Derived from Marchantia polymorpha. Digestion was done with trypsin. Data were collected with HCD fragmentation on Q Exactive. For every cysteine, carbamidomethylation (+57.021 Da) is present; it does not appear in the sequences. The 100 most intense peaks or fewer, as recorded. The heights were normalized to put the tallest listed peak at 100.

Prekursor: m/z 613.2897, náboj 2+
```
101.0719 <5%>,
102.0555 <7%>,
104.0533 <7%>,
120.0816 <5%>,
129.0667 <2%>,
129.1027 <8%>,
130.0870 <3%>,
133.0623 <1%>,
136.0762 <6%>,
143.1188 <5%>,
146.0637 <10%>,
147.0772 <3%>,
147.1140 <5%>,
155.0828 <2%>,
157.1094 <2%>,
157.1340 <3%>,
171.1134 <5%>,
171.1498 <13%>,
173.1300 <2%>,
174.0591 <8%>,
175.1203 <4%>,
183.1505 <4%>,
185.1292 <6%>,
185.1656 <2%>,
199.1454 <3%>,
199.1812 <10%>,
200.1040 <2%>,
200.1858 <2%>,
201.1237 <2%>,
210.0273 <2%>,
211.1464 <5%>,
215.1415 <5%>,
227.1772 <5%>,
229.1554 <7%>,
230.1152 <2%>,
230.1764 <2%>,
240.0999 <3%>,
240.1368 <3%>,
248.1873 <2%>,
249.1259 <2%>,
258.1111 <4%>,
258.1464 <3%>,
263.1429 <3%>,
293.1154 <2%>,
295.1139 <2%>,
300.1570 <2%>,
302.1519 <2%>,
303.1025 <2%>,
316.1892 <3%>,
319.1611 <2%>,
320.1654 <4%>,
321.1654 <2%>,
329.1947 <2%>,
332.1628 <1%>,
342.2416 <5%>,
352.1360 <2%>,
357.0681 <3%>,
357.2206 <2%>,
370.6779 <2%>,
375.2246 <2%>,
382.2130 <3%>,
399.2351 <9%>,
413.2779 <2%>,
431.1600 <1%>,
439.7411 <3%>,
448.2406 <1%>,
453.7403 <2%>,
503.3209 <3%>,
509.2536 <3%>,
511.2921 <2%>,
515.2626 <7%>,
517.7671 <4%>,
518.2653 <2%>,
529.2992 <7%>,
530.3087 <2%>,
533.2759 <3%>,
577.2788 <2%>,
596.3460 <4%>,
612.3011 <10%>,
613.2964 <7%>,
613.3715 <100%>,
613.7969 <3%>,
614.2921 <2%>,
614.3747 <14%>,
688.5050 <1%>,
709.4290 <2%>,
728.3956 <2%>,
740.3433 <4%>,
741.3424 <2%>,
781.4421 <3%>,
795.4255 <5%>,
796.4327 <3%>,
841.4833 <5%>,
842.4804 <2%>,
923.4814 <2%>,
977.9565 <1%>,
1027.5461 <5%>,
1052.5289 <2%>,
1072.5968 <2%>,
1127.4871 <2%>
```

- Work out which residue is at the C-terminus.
  K (lysine).

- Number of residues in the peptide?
  Residues: 9.

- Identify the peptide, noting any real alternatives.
  [Acetyl]-MEQYEKVEK
Estimated probability: 99%

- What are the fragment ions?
  146.0637  a1
174.0591  b1
129.1027  y1-18
104.0533  immonium M
102.0555  immonium E
613.2964  parent^2+
136.0762  immonium Y
795.4255  y6
147.1140  y1
101.0719  immonium Q
517.7671  y8-18^2+
613.7969  parent^2+ M+1
258.1464  y2-18
130.0870  y1-17
503.3209  y4
796.4327  y6 M+1
1052.5289  y8
375.2246  y3
357.2206  y3-18
518.2653  y8-18^2+ M+1
923.4814  y7
453.7403  y7-17^2+
303.1025  b2
431.1600  b3

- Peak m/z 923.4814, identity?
  Peak m/z 923.4814 -> y7: the last 7 residues (QYEKVEK), charge 1+.